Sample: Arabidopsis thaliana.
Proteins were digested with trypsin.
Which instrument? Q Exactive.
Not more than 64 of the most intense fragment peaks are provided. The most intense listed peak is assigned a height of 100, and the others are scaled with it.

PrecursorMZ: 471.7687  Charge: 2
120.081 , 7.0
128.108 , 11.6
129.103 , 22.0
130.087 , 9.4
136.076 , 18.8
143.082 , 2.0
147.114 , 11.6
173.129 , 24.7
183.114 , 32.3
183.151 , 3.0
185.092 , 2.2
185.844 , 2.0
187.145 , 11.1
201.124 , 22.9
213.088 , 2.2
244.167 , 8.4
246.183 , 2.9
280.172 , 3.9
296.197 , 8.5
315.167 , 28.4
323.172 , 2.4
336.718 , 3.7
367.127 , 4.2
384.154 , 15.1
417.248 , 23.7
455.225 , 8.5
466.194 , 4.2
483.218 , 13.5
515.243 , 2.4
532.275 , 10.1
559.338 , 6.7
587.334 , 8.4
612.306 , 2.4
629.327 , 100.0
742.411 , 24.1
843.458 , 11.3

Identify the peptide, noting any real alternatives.
- VTLPDGNVK, secure

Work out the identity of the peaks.
y1-18 (129.10), y1-17 (130.09), y1 (147.11), a2 (173.13), b2-18 (183.11), PD-28 internal (185.09), b2 (201.12), PD internal (213.09), y2 (246.18), b3-18 (296.20), y6(2+) (315.17), PDGN internal (384.15), y4 (417.25), PDGNV internal (483.22), y5-17 (515.24), y5 (532.28), y6-17 (612.31), y6 (629.33), y7 (742.41), y8 (843.46)

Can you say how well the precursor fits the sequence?
Calculation gives m/z 471.7664, hence an error of +4.9 ppm.

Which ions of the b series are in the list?
b2.

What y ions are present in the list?
y1, y2, y4, y5, y6, y7 and y8.